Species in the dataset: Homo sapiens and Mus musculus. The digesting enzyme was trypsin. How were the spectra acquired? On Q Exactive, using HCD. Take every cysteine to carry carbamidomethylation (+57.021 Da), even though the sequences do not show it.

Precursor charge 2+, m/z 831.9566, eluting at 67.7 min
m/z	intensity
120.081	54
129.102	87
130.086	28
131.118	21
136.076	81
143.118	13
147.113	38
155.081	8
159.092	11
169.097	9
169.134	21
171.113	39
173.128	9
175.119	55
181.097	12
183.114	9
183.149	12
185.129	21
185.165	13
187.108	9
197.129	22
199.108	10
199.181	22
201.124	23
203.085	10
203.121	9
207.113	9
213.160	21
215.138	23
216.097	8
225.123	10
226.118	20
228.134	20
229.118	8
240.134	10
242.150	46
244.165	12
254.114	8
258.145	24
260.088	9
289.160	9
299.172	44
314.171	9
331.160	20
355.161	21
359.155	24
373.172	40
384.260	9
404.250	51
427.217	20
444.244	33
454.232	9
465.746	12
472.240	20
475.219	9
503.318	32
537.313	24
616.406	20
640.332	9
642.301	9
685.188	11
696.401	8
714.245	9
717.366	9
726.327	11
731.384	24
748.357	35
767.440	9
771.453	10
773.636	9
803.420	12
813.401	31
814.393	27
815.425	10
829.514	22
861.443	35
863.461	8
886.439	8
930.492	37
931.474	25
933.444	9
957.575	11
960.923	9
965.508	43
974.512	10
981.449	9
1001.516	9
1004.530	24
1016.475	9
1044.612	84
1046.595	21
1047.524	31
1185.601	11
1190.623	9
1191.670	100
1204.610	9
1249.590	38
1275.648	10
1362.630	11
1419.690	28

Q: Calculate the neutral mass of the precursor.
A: Multiplying (m/z − 1.00728) by 2 gives a neutral mass of 1661.899 Da.

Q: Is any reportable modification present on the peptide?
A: Modifications to report: none.

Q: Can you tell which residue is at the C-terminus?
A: K (lysine).

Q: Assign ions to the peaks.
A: {"120.081": "imm. F", "129.102": "y1-H2O", "130.086": "y1-NH3", "143.118": "a2", "147.113": "y1", "171.113": "b2", "240.134": "b3-H2O", "258.145": "b3", "260.088": "int. GSD", "355.161": "b4-H2O", "359.155": "int. GSDV", "373.172": "b4", "404.250": "y4", "444.244": "a5", "454.232": "b5-H2O", "472.240": "b5", "503.318": "y5", "616.406": "y6", "829.514": "y8", "957.575": "y9", "1044.612": "y10", "1047.524": "b10", "1191.670": "y11"}

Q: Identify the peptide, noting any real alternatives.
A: LGSDVFSQNVIVGTVK [99%]
Apparently also in the isolation window: LQGICDLLTQTENR, 2+, precursor 830.92. Ions: y1 175.119, b2 242.150, y2 289.160, b3 299.172, y6 748.357, y7 861.443, y10 1249.590, y12 1419.690